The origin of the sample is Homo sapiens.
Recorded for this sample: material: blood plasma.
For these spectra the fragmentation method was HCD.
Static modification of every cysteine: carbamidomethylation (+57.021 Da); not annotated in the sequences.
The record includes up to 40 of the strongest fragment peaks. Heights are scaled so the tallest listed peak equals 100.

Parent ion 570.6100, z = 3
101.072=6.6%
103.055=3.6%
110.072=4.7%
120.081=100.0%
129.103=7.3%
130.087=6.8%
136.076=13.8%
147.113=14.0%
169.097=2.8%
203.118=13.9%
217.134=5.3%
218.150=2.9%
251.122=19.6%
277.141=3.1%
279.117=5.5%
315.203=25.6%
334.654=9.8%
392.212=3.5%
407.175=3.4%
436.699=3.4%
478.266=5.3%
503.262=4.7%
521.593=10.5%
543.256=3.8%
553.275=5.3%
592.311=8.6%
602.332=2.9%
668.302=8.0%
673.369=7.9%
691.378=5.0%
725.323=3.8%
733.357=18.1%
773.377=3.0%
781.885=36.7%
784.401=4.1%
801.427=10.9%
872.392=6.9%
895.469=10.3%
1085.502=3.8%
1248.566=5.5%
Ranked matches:
  FPSRPDN[Deamidated]GFVNYPAK (prob. 0.90)
Modifications: deamidation on N7
Theoretical neutral mass: 1708.8209 Da
Intensity explained: 71%
From protein: Beta-2-glycoprotein 1 (APOH, P02749)
Location: 207-221
Taxon: Homo sapiens
Neutral mass: 1708.808 Da
Residues the ladder does not order: S3-N7
Peak labels: 147.113 [y1 +K]; 218.150 [y2 +A]; 315.203 [y3 +P]; 478.266 [y4 +Y]; 592.311 [y5 +N]; 691.378 [y6 +V]; 895.469 [y8 +GF]; 733.357 [y13++]; 781.885 [y14++ +P]; 521.593 [y14+++]; 872.392 [b8]; 436.699 [b8++]; 129.103 [y1-H2O]; 130.087 [y1-NH3]; 773.377 [y14-NH3++]; 217.134 [a2]; 169.097 [PA internal]; 553.275 [PSRPD internal]; 668.302 [PSRPDN[Deamidated] internal]; 120.081 [F immonium]; 136.076 [Y immonium]